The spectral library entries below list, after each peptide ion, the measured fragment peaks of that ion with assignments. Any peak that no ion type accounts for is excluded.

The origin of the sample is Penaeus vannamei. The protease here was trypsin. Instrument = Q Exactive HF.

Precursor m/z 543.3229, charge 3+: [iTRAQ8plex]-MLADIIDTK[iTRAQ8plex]
104.053 : 4 <imm. M>
185.127 : 2 <int LA>
187.071 : 4 <int AD>
189.088 : 4 <int DT-CO>
201.124 : 8 <int DI-CO>
217.081 : 3 <int DT>
229.118 : 7 <int DI>
276.684 : 3 <y2++>
300.156 : 7 <int LAD>
305.208 : 14 <whole tag>
325.192 : 4 <y3-H2O++>
381.735 : 2 <y4-H2O++>
408.254 : 2 <a1>
436.250 : 33 <b1>
451.314 : 40 <y1>
549.333 : 17 <b2>
552.362 : 31 <y2>
620.372 : 11 <b3>
649.380 : 9 <y3-H2O>
667.389 : 35 <y3>
735.398 : 100 <b4>
762.453 : 3 <y4-H2O>
780.476 : 10 <y4>
820.488 : 4 <a5>
848.481 : 23 <b5>
1076.598 : 2 <b7>
Assignment confidence: 0.99